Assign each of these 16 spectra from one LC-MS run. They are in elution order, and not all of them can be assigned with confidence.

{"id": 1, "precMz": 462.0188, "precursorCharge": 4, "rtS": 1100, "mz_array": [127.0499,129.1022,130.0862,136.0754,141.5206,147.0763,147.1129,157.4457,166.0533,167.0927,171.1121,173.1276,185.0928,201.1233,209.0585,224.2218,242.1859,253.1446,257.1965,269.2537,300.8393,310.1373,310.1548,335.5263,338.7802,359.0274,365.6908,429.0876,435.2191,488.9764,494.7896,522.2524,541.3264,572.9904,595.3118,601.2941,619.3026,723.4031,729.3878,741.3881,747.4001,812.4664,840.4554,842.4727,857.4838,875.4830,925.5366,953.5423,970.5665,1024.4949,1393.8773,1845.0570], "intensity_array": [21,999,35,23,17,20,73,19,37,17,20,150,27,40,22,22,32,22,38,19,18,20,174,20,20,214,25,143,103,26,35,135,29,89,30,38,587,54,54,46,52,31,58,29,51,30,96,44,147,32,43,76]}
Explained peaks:
ion	m/z
y1-18	129.10
y1-17	130.09
y1	147.11
internal-TV-28	173.13
internal-PS	185.09
internal-TV	201.12
internal-IK	242.19
internal-KK	257.20
y7^2+	310.15
y8-17^2+	365.69
y5	435.22
y10^2+	494.79
y6	522.25
b10-17^2+	541.33
y17^3+	572.99
y7-18	601.29
y7	619.30
y8-18	729.39
b7-17	741.39
y8	747.40
b8-17	840.46
b8	857.48
y9	875.48
b9-17	953.54
b9	970.57
precursor	1845.06
Likeliest peptide: KTRPSSTVIKKPSGGSSK
Assignment confidence: high, 90%
Lower-ranked matches: none in contention

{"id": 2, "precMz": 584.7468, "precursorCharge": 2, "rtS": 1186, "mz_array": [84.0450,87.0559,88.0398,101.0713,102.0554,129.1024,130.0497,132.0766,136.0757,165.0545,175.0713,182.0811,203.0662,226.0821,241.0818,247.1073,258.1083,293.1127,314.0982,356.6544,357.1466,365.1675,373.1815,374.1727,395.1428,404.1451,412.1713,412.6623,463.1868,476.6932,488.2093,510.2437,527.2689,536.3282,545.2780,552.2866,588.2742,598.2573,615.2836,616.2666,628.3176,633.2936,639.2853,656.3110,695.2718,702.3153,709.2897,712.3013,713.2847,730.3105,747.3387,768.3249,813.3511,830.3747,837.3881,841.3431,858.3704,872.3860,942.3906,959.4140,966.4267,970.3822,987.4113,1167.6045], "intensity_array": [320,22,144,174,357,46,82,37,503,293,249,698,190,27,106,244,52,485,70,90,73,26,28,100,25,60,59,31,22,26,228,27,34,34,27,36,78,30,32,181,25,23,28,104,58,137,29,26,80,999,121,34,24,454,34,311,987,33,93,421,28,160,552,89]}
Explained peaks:
ion	m/z
immonium E-18	84.05
immonium N	87.06
a1	88.04
immonium Q	101.07
immonium E	102.06
immonium Y	136.08
a2	175.07
y1	182.08
b2	203.07
internal-QE	258.11
y2-18	293.11
b3-18	314.10
b6-18^2+	356.65
b6-17^2+	357.15
internal-SER	373.18
b4	488.21
internal-RQNQ	527.27
a5	588.27
b5-18	598.26
b5	616.27
a6	702.32
b6-18	712.30
b6-17	713.28
b6	730.31
a7	830.37
y6	837.39
b7-17	841.34
b7	858.37
a8	959.41
y7	966.43
b8-17	970.38
b8	987.41
Likeliest peptide: DSERQNQEY
Assignment confidence: very high, 99%
Lower-ranked matches: none in contention

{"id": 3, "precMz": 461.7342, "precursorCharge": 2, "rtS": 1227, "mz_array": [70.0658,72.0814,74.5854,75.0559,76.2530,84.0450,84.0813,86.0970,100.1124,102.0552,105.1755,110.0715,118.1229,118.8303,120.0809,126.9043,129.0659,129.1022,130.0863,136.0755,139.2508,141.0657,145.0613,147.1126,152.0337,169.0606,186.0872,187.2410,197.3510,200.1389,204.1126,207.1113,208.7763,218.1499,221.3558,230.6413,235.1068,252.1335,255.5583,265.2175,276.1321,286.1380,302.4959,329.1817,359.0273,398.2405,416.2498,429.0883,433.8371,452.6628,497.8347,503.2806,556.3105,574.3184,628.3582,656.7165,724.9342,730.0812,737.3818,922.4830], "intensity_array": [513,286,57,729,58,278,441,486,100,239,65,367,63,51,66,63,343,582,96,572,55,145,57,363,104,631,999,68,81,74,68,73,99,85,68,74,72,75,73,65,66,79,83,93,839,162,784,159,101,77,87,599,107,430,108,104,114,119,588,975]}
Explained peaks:
ion	m/z
immonium P	70.07
immonium Q-17	84.05
immonium K-17	84.08
y1-18	129.10
y1-17	130.09
immonium Y	136.08
y1	147.11
b2-17	169.06
b2	186.09
y2-18	200.14
internal-YA-28	207.11
y2	218.15
internal-YA	235.11
internal-SPT	286.14
y4-18	398.24
y4	416.25
y5	503.28
y6-18	556.31
y6	574.32
y7	737.38
Likeliest peptide: GQYASPTAK
Assignment confidence: very high, 99%
Lower-ranked matches: none in contention

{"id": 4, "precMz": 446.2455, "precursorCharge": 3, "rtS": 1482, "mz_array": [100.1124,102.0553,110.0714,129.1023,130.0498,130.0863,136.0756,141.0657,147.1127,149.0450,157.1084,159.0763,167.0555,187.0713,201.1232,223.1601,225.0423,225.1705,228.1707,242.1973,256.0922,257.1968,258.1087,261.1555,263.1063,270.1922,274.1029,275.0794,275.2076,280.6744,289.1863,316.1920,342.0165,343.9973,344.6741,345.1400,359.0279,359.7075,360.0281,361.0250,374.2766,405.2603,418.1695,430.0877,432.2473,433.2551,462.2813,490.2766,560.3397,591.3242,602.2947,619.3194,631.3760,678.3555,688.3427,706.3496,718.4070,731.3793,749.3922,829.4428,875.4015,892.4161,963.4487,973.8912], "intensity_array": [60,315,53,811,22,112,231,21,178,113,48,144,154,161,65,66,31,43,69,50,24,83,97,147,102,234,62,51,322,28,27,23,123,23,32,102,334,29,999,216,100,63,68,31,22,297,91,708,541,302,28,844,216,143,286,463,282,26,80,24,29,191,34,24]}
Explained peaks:
ion	m/z
immonium E	102.06
y1-18	129.10
y1-17	130.09
immonium Y	136.08
internal-SA-18	141.07
y1	147.11
internal-SA	159.08
internal-GE	187.07
y4^2+	223.16
internal-VK	228.17
a2	242.20
internal-GES-18	256.09
y2-18	257.20
internal-ADA	258.11
b2	270.19
internal-GES	274.10
y2	275.21
y5^2+	280.67
y6^2+	316.19
b6-18^2+	344.67
internal-GESA	345.14
y7^2+	359.71
y3	374.28
a3	405.26
b3	433.26
a4	462.28
b4	490.28
y5	560.34
a5	591.32
b5-17	602.29
b5	619.32
y6	631.38
a6	678.36
b6-18	688.34
b6	706.35
y7	718.41
y8-18	829.44
b8	892.42
b9	963.45
Likeliest peptide: RIYGESADAVKK
Assignment confidence: very high, 99%
Lower-ranked matches: none in contention

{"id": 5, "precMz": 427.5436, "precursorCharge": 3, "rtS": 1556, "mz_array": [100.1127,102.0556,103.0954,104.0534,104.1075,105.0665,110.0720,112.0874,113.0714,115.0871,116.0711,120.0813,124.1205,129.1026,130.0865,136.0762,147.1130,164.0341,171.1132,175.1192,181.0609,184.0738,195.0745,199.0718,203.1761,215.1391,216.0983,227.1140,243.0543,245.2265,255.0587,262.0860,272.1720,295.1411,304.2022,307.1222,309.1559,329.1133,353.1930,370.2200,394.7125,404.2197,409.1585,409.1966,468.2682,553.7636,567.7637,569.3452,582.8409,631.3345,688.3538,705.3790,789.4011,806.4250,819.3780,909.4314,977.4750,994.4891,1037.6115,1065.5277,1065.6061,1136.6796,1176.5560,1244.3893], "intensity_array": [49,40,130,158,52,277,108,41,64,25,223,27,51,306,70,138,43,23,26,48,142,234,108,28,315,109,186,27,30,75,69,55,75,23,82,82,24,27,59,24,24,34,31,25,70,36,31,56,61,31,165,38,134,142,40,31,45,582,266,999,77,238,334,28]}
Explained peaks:
ion	m/z
immonium M	104.05
immonium R-17	112.09
immonium Y	136.08
y1	175.12
b2-17	199.07
b2	216.10
y2	272.17
y6^2+	353.19
y7-18^2+	394.71
y4-17	468.27
y5-17	631.33
y6-17	688.35
y6	705.38
y7-17	789.40
y7	806.43
y9	994.49
y10	1065.53
y11-17	1176.56
Likeliest peptide: SQAGMTGYGRPR
Assignment confidence: very high, 99%
Lower-ranked matches: none in contention

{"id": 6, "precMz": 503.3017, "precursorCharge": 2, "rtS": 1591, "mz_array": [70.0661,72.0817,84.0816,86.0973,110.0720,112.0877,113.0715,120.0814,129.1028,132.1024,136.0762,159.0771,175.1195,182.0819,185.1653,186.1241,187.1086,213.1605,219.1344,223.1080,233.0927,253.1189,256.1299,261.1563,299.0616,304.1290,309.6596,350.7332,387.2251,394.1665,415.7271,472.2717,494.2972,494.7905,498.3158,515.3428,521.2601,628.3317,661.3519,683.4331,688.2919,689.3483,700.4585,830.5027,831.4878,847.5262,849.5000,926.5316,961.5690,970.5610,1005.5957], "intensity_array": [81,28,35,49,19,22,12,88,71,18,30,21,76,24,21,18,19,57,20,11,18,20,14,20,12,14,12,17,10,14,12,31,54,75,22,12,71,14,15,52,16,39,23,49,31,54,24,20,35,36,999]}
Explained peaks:
ion	m/z
immonium K-17	84.08
immonium L/I	86.10
immonium R-17	112.09
immonium F	120.08
b2	159.08
y1	175.12
y6^2+	350.73
precursor-18^2+	494.30
precursor-17^2+	494.79
y4-17	498.32
y4	515.34
y6-17	683.43
y6	700.46
y7-17	830.50
b8	831.49
y7	847.53
precursor	1005.60
Likeliest peptide: GTFGKALRR
Assignment confidence: very high, 99%
Lower-ranked matches: none in contention

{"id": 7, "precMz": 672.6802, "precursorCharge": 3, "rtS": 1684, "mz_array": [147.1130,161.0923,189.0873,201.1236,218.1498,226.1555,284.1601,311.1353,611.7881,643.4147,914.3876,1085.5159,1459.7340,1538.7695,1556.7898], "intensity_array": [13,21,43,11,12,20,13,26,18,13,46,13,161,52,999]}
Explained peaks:
ion	m/z
y1	147.11
a2	161.09
b2	189.09
y2-17	201.12
y2	218.15
internal-PK	226.16
b3-18	284.16
y6	643.41
y14	1459.73
y15-18	1538.77
y15	1556.79
Likeliest peptide: TSLSAPPNSSSTENPKTVAK
Assignment confidence: high, 90%
Lower-ranked matches: none in contention

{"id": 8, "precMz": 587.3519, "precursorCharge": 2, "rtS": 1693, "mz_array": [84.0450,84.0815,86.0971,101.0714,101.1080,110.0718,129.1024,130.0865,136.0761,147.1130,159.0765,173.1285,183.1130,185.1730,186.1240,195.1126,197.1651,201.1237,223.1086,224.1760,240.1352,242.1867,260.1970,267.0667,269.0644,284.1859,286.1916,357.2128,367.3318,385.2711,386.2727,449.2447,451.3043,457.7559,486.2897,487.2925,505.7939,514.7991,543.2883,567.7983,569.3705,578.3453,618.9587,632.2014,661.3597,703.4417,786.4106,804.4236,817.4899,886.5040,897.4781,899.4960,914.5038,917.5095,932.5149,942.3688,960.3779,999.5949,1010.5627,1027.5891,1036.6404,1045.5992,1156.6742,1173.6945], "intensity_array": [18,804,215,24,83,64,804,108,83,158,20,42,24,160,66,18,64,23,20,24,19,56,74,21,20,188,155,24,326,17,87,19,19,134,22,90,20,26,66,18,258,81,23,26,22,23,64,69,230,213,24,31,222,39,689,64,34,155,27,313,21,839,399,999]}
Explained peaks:
ion	m/z
immonium K-17	84.08
immonium L/I	86.10
a1	101.11
y1-18	129.10
y1-17	130.09
y1	147.11
b2-18	224.18
b2	242.19
y2	260.20
b3	357.21
b8-17^2+	449.24
b8^2+	457.76
precursor-18^2+	578.35
y6	703.44
y7	817.49
a8	886.50
b8-17	897.48
b8	914.50
y8	932.51
a9	999.59
b9-17	1010.56
b9	1027.59
y9	1045.60
precursor	1173.69
Likeliest peptide: KLDNSRSILK
Assignment confidence: very high, 99%
Lower-ranked matches: none in contention

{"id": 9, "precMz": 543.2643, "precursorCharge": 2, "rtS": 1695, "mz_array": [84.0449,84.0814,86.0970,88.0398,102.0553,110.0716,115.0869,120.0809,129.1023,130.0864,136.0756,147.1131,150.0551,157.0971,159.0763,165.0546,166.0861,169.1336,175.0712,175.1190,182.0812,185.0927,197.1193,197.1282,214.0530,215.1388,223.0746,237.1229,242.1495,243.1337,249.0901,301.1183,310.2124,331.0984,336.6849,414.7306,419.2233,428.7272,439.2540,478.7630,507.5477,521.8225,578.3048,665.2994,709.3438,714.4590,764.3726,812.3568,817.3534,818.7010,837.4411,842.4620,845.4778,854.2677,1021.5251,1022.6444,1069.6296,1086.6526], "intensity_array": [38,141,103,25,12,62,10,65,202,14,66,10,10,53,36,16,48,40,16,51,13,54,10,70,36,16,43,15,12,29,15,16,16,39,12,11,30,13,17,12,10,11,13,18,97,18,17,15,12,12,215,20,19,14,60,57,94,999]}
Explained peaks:
ion	m/z
immonium Q-17	84.04
immonium K-17	84.08
immonium F	120.08
y1	166.09
b2-64	185.09
y2	237.12
b2	249.09
y7^2+	419.22
y5	578.30
y6	709.34
y7	837.44
Likeliest peptide: TM(ox)KMRGQAF
Assignment confidence: very high, 99%
Lower-ranked matches: none in contention

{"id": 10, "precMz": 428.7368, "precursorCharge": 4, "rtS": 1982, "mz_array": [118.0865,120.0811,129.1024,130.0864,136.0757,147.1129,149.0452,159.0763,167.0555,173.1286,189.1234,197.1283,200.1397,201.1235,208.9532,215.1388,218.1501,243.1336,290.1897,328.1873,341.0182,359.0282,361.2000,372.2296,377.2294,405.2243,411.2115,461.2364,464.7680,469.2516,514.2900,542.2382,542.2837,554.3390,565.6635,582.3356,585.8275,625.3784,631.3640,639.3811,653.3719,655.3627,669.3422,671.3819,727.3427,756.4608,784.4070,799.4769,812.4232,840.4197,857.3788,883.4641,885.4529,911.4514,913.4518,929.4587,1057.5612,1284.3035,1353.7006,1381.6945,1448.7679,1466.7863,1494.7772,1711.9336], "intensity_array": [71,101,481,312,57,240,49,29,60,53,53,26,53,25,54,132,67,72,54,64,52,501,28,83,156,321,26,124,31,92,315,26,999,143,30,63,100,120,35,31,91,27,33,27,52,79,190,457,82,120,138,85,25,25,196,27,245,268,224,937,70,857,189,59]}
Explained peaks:
ion	m/z
immonium F	120.08
y1-18	129.10
y1-17	130.09
y1	147.11
internal-TG	159.08
y2-18	200.14
y2-17	201.12
internal-IE-28	215.14
y2	218.15
internal-IE	243.13
b5^2+	328.19
a3	377.23
b3	405.22
b12^3+	461.24
y9^2+	464.77
internal-PRTGG	469.25
a4	514.29
b4	542.28
internal-PRTGGL	582.34
y11^2+	585.83
b5	655.36
b6	784.41
y8	799.48
a7	885.45
b7	913.45
y10	1057.56
a12	1353.70
b12	1381.69
a13	1466.79
b13	1494.78
precursor	1711.93
Likeliest peptide: RTFHIEEPRTGGLAK
Assignment confidence: very high, 99%
Lower-ranked matches: none in contention

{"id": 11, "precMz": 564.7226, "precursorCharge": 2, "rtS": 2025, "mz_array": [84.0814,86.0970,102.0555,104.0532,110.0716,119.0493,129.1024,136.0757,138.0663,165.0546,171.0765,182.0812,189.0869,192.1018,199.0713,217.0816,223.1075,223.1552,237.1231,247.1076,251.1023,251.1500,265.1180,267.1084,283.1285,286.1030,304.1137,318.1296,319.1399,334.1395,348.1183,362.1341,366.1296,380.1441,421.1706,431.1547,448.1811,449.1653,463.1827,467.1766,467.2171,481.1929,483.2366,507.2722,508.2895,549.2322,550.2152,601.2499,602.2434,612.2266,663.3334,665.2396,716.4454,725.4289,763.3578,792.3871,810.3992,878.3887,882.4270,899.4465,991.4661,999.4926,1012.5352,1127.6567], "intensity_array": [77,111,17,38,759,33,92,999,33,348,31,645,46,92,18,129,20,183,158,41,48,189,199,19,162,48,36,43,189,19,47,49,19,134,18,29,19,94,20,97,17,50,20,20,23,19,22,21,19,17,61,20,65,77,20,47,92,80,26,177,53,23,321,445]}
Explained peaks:
ion	m/z
immonium Y	136.08
y1	182.08
a2	237.12
b2-18	247.11
b2	265.12
y2	283.13
internal-TDS-18	286.10
internal-TDS	304.11
internal-TDT	318.13
internal-DSY-18	348.12
b3-18	362.13
internal-DSY	366.13
b3	380.14
b4-18	449.17
b4	467.18
y4-18	481.19
b5-18	612.23
Likeliest peptide: YTDSYTDTY
Assignment confidence: high, 90%
Lower-ranked matches: none in contention
Another precursor seems to contribute: HLDTLTEHY, charge 2, m/z 564.77; its peaks: b2 251.15, y2 319.14, y3 448.18, y4 549.23, y6 763.36, b7 810.40, y7 878.39, y8 991.47

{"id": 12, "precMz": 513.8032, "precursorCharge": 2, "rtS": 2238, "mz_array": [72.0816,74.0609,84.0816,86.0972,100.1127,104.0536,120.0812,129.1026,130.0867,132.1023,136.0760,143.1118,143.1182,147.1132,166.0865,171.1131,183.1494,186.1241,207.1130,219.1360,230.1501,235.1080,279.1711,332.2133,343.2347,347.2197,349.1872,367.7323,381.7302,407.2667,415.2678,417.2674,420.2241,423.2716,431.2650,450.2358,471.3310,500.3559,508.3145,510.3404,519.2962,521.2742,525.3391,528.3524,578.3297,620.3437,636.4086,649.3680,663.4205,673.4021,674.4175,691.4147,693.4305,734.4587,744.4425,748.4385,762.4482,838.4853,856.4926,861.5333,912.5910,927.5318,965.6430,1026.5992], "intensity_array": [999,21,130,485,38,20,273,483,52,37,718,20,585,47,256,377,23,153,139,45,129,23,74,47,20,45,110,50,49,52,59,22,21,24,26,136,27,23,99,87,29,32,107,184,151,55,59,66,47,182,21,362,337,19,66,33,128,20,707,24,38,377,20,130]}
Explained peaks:
ion	m/z
immonium V	72.08
immonium T	74.06
immonium K-17	84.08
immonium L/I	86.10
immonium F	120.08
immonium Y	136.08
a2	143.12
y1	166.09
b2	171.11
internal-GK	186.12
internal-AY-28	207.11
internal-KT	230.15
internal-AY	235.11
y2	279.17
internal-TKI	343.23
y6^2+	347.22
internal-YGK	349.19
y3	407.27
internal-GKTK	415.27
internal-AYGK	420.22
b8^2+	431.27
internal-YGKT	450.24
internal-KTKI	471.33
y4	508.31
b5	519.30
b6	620.34
y5	636.41
y6	693.43
b7	748.44
y7-18	838.49
y7	856.49
y8	927.53
precursor	1026.60
Likeliest peptide: VAYGKTKIF
Assignment confidence: very high, 99%
Lower-ranked matches: none in contention

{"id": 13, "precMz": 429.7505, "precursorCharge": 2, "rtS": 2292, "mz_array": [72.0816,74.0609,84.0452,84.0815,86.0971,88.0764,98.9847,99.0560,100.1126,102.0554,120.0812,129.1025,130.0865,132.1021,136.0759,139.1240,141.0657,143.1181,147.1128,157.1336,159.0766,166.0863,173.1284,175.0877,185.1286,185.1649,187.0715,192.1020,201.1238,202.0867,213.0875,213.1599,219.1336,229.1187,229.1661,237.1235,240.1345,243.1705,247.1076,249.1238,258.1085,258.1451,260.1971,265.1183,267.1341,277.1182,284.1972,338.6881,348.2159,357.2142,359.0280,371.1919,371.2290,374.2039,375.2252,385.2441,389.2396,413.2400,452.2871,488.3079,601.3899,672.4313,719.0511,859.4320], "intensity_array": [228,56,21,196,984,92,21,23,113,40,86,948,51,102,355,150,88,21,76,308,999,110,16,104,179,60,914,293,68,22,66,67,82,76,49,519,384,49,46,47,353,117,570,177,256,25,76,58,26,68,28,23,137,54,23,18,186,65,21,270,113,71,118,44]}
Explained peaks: none made
Likeliest peptide: no peptide assigned

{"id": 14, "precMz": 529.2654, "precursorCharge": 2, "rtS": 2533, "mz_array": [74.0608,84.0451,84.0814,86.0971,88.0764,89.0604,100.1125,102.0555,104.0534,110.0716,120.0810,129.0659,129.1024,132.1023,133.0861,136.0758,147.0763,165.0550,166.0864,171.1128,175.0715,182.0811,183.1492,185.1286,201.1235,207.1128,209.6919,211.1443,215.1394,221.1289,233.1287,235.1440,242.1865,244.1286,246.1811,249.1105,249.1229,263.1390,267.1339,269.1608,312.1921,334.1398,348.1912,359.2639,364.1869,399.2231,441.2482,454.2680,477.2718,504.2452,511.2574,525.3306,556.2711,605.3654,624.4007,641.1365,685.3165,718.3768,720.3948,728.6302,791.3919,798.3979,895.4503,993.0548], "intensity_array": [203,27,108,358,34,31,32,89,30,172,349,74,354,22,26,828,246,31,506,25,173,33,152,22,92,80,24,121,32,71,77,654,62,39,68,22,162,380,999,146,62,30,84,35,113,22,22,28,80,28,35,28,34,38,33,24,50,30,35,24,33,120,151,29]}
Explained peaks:
ion	m/z
immonium T	74.06
immonium K-17	84.08
immonium L/I	86.10
immonium F	120.08
immonium Y	136.08
a2	147.08
y1	166.09
b2	175.07
internal-PI-28	183.15
internal-PI	211.14
internal-IT	215.14
internal-DK	244.13
y2-18	249.12
y2	267.13
internal-PIT	312.19
internal-DKPI	454.27
y4	477.27
internal-YDKP	504.25
y5	605.37
y6	720.39
b7	791.39
Likeliest peptide: SSYDKPITF
Assignment confidence: high, 85%
Lower-ranked matches: none in contention

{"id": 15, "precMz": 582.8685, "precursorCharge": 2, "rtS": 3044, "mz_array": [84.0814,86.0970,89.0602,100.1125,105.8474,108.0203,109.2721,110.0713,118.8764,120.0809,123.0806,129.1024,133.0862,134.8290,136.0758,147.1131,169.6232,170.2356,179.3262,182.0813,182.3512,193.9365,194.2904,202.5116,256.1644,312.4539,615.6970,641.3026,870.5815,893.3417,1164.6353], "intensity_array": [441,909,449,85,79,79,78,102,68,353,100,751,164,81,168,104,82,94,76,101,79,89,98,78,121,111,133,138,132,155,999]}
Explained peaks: none made
Likeliest peptide: no peptide assigned

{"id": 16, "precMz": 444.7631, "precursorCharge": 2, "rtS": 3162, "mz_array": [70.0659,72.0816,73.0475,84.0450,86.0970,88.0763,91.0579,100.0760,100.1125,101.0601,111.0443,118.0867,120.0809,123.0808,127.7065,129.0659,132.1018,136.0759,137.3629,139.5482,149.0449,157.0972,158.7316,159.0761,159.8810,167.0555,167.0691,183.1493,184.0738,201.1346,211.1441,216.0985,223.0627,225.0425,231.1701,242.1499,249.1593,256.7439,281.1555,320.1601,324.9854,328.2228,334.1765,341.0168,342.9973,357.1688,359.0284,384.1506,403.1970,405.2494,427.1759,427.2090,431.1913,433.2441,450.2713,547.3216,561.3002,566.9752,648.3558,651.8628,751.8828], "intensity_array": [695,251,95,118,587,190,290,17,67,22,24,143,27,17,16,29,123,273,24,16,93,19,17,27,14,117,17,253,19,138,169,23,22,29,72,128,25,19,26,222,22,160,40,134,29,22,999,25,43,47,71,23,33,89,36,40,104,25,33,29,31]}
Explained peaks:
ion	m/z
immonium P	70.07
immonium V	72.08
immonium Q-17	84.05
immonium L/I	86.10
y1-18	100.08
y1	118.09
immonium Y	136.08
b2	157.10
internal-PL-28	183.15
internal-PL	211.14
y2	231.17
internal-LQ	242.15
b3	320.16
y3	328.22
internal-GYL	334.18
a4	405.25
b4	433.24
b5	561.30
Likeliest peptide: VGYLQPLV
Assignment confidence: high, 90%
Lower-ranked matches: none in contention

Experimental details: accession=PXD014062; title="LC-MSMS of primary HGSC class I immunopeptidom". In terms of species, the sample is from Homo sapiens. Recorded for this sample: material: ovarian tumor tissue; clinical group: high-grade serous ovarian carcinoma; extract: MHC class I immunoprecipitated peptides (W6/32). Digestion protocol: none (no protease). Mass spectrometer used: Q Exactive HF.